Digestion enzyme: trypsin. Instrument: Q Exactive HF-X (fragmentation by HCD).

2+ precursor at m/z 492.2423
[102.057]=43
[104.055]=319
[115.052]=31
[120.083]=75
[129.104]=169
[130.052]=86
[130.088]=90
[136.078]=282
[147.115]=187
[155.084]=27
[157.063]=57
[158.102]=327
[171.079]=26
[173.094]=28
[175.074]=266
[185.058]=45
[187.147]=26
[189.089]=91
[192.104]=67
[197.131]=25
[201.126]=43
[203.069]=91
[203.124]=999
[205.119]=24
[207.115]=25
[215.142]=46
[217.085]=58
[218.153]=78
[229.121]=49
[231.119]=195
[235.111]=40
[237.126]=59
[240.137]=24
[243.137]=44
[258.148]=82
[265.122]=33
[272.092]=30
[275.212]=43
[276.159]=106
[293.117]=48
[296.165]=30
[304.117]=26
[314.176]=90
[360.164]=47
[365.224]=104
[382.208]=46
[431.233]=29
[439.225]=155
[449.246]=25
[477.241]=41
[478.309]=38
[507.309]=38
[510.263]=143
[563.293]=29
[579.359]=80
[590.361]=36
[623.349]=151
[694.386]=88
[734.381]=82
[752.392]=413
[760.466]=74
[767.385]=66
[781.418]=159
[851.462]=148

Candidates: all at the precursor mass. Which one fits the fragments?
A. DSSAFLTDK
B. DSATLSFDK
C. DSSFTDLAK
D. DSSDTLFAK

Choice D, DSSDTLFAK. Matches among the b and y ions: 5 for A, 3 for B, 5 for C and 8 for D.

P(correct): 99%
Assignments: 120.083 imm. F, 129.104 y1-H2O, 130.088 y1-NH3, 147.115 y1, 175.074 a2, 185.058 b2-H2O, 201.126 y2-NH3, 203.069 b2, 218.153 y2, 272.092 b3-H2O, 304.117 internal SDT, 365.224 y3, 382.208 y7-H2O++, 477.241 internal DTLF, 478.309 y4, 579.359 y5, 694.386 y6, 781.418 y7
Probable second peptide in the scan: MVELAYEK, charge 2, m/z 491.76; its peaks: 231.119 b2, 276.159 y2, 360.164 b3, 439.225 y3, 510.263 y4, 623.349 y5, 752.392 y6, 851.462 y7